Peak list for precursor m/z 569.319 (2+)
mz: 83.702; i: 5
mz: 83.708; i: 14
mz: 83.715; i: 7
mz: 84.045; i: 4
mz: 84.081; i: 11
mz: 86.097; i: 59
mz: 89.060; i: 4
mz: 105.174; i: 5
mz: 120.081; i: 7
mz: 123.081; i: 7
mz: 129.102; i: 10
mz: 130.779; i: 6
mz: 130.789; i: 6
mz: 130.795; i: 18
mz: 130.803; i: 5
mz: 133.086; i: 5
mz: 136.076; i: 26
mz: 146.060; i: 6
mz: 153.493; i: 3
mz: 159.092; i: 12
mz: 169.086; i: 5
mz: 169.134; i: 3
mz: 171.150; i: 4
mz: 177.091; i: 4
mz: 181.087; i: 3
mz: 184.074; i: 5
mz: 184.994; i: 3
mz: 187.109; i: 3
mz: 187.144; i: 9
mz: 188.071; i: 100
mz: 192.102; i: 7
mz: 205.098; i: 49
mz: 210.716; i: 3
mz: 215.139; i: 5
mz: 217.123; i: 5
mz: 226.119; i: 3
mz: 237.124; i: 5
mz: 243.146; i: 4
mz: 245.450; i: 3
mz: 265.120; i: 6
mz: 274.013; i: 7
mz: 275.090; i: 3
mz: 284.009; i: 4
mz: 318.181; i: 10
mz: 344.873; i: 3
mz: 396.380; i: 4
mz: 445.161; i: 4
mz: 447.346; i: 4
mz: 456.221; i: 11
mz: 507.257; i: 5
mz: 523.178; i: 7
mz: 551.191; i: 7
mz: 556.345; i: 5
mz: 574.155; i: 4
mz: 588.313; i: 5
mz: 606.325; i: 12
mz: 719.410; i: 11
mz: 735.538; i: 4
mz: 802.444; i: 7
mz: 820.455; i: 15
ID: YTNKVITLW
Estimated confidence: confident, 99%
Other candidates: none found
Modifications: none
Molecular formula: C55H84N12O14
Calculated monoisotopic mass: 1136.6230 Da
Explained intensity: 40%
Backbone bonds with an ion: 6 of 8
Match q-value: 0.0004
Precursor neutral mass: 1136.623 Da
Order not shown by the fragments: Y1-T2, N3-K4
Ion assignments:
mz: 83.702; i: 5; assignment: ?
mz: 83.708; i: 14; assignment: ?
mz: 83.715; i: 7; assignment: ?
mz: 84.045; i: 4; assignment: ?
mz: 84.081; i: 11; assignment: Imm-K-NH3
mz: 86.097; i: 59; assignment: Imm-L/I
mz: 89.060; i: 4; assignment: ?
mz: 105.174; i: 5; assignment: ?
mz: 120.081; i: 7; assignment: ?
mz: 123.081; i: 7; assignment: ?
mz: 129.102; i: 10; assignment: ?
mz: 130.779; i: 6; assignment: ?
mz: 130.789; i: 6; assignment: ?
mz: 130.795; i: 18; assignment: ?
mz: 130.803; i: 5; assignment: ?
mz: 133.086; i: 5; assignment: ?
mz: 136.076; i: 26; assignment: Imm-Y
mz: 146.060; i: 6; assignment: ?
mz: 153.493; i: 3; assignment: ?
mz: 159.092; i: 12; assignment: Imm-W
mz: 169.086; i: 5; assignment: ?
mz: 169.134; i: 3; assignment: ?
mz: 171.150; i: 4; assignment: ?
mz: 177.091; i: 4; assignment: ?
mz: 181.087; i: 3; assignment: ?
mz: 184.074; i: 5; assignment: ?
mz: 184.994; i: 3; assignment: ?
mz: 187.109; i: 3; assignment: ?
mz: 187.144; i: 9; assignment: ?
mz: 188.071; i: 100; assignment: ?
mz: 192.102; i: 7; assignment: ?
mz: 205.098; i: 49; assignment: y_1
mz: 210.716; i: 3; assignment: ?
mz: 215.139; i: 5; assignment: ?
mz: 217.123; i: 5; assignment: ?
mz: 226.119; i: 3; assignment: ?
mz: 237.124; i: 5; assignment: a_2
mz: 243.146; i: 4; assignment: ?
mz: 245.450; i: 3; assignment: ?
mz: 265.120; i: 6; assignment: b_2
mz: 274.013; i: 7; assignment: ?
mz: 275.090; i: 3; assignment: ?
mz: 284.009; i: 4; assignment: ?
mz: 318.181; i: 10; assignment: y_2
mz: 344.873; i: 3; assignment: ?
mz: 396.380; i: 4; assignment: ?
mz: 445.161; i: 4; assignment: ?
mz: 447.346; i: 4; assignment: ?
mz: 456.221; i: 11; assignment: ?
mz: 507.257; i: 5; assignment: b_4
mz: 523.178; i: 7; assignment: ?
mz: 551.191; i: 7; assignment: ?
mz: 556.345; i: 5; assignment: ?
mz: 574.155; i: 4; assignment: ?
mz: 588.313; i: 5; assignment: b_5-H2O
mz: 606.325; i: 12; assignment: b_5
mz: 719.410; i: 11; assignment: b_6
mz: 735.538; i: 4; assignment: ?
mz: 802.444; i: 7; assignment: b_7-H2O
mz: 820.455; i: 15; assignment: b_7

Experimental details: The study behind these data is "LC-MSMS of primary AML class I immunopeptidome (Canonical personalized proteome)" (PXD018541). The sample material stems from Homo sapiens. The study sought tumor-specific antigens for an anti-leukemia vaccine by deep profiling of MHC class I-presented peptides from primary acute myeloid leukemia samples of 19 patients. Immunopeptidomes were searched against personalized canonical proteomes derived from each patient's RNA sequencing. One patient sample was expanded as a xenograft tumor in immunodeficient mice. About 98 million thawed leukemic blasts were snap-frozen. MHC class I peptides were immunopurified and analysed by label-free LC-MS/MS on a Q Exactive HF, mostly in two technical replicates per sample. Prep note: protease digestion skipped. Run on Q Exactive HF.